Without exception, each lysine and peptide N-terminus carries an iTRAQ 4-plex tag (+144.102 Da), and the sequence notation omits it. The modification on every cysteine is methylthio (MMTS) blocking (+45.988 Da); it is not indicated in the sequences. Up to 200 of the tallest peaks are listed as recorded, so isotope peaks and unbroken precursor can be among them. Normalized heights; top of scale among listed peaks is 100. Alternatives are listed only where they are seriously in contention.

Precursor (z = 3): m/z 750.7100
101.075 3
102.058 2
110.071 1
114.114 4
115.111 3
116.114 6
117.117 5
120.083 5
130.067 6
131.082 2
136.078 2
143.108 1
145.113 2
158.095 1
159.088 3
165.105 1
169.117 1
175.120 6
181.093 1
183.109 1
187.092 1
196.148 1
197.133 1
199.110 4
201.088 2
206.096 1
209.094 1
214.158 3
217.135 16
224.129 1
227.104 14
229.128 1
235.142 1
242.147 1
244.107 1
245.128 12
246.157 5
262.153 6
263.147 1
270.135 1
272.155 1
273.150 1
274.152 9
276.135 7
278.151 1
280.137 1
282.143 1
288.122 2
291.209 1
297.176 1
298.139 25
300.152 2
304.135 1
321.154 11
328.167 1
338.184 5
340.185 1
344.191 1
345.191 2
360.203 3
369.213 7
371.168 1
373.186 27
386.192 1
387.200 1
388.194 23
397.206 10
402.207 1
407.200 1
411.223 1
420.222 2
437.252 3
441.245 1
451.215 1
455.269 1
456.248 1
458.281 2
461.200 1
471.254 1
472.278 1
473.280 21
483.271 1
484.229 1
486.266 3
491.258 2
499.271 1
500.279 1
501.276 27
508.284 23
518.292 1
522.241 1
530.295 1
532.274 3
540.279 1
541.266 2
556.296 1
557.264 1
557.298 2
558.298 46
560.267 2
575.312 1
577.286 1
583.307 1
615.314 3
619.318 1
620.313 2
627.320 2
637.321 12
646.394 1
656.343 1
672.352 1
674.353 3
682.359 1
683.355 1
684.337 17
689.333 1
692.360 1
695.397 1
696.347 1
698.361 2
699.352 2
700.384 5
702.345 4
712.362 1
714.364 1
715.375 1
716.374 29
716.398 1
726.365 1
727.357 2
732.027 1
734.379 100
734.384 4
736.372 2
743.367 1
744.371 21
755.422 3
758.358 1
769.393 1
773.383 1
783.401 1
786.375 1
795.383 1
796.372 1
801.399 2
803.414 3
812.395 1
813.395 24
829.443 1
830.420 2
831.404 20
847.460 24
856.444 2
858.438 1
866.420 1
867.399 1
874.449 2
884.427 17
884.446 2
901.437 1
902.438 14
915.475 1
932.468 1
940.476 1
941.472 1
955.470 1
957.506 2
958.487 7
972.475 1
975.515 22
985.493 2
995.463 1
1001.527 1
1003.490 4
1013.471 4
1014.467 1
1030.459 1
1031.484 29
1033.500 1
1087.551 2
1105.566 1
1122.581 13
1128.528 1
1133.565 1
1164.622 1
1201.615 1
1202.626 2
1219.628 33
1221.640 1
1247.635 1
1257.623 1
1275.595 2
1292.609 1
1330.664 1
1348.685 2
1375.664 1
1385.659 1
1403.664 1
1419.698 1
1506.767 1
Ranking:
#1 ENLGWSAEPFQIPEAVYR	0.99
PTMs: only the fixed ones
Backbone bonds with an ion: 17 of 17
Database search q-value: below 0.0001
From protein: Transketolase (tkt-2, B7JBD0)
Measured neutral mass: 2249.108 Da
Residues the ladder does not order: none
Ions assigned:
tag reporter	114.114
tag reporter	115.111
tag reporter	116.114
tag reporter	117.117
immonium F	120.083
immonium Y	136.078
y(1)-NH3	158.095
immonium W	159.088
y(1)	175.120
AE internal	201.088
QI internal	242.147
GW internal	244.107
PF internal	245.128
a(1)	246.157
b(1)	274.152
FQ internal	276.135
EAV-H2O internal	282.143
AEP internal	298.139
EAV internal	300.152
y(2)-NH3	321.154
y(2)	338.184
IPE internal	340.185
a(2)	360.203
b(2)-NH3	371.168
PFQ internal	373.186
b(2)	388.194
PEAV internal	397.206
IPEA internal	411.223
y(3)-NH3	420.222
y(3)	437.252
a(3)	473.280
b(3)-H2O	483.271
PFQI internal	486.266
y(4)-NH3	491.258
b(3)	501.276
y(4)	508.284
b(4)-H2O	540.279
b(4)-NH3	541.266
b(4)	558.298
PEAVY internal	560.267
y(5)-H2O	619.318
y(5)-NH3	620.313
y(5)	637.321
PFQIPE internal	712.362
y(6)-H2O	716.374
b(5)-H2O	726.365
b(5)-NH3	727.357
y(6)	734.384
b(5)	744.371
a(6)	803.414
b(6)-H2O	813.395
y(7)-H2O	829.443
y(7)-NH3	830.420
b(6)	831.404
y(7)	847.460
y(15)-H2O²⁺	866.420
a(7)	874.449
b(7)-H2O	884.446
b(7)	902.438
y(8)-H2O	957.506
y(8)-NH3	958.487
y(8)	975.515
a(8)	1003.490
b(8)-H2O	1013.471
b(8)-H2O isotope	1014.467
b(8)	1031.484
y(9)-NH3	1105.566
y(9)	1122.581
b(9)	1128.528
y(10)-H2O	1201.615
y(10)-NH3	1202.626
y(10)	1219.628
b(10)	1275.595
y(11)-H2O	1330.664
y(11)	1348.685
a(11)	1375.664
b(11)-H2O	1385.659
b(11)	1403.664
y(12)	1419.698
y(13)	1506.767

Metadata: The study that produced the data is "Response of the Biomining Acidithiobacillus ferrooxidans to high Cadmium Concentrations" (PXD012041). The sample was prepared from Acidithiobacillus ferrooxidans ATCC 53993. Conditions of this sample: strain: ATCC 53993; material: cells; itraq mix: control (114), adapted to 100 mM CdSO4 (115), 60 min shock in 75 mM CdSO4 (116). The sample was digested using trypsin. Run on TripleTOF 5600.